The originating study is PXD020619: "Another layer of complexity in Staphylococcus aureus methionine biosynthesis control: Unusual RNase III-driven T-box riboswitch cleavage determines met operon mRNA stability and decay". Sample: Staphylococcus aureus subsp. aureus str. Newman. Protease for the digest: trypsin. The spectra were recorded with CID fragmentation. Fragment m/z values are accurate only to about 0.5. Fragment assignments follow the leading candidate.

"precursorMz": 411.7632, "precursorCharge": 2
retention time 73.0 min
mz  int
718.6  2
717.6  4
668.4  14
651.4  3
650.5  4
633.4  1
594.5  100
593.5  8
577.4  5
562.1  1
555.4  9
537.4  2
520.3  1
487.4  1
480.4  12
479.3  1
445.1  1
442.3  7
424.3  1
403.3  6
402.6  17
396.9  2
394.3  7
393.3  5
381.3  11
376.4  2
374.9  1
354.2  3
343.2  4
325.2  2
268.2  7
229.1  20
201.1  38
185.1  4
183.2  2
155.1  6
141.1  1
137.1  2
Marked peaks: 155.1 = y_1+ +K(+8.01), 268.2 = y_2+ +I, 381.3 = y_3+ +I, 480.4 = y_4+ +V, 594.5 = y_5+ +N, 354.2 = y_6++ +L, 229.1 = b_2+ +DL, 343.2 = b_3+ +N, 442.3 = b_4+ +V, 555.4 = b_5+ +I, 668.4 = b_6+ +I, 137.1 = y_1-H2O+, 577.4 = y_5-NH3+, 424.3 = b_4-H2O+, 537.4 = b_5-H2O+, 650.5 = b_6-H2O+, 201.1 = a_2+, 402.6 = precursor-H2O++
Proposed peptide: DLNVIIK(+8.01) [secure, 99%]
Modified residues: a heavy SILAC label on K7; Chemical formula: C31[13C]6H67N7[15N]2O11; Error: +2.0 ppm; Intensity explained: 82%; From protein: Translation initiation factor IF-2 (infB, A6QGG8); Residues: 506-512; Order taken from the database: none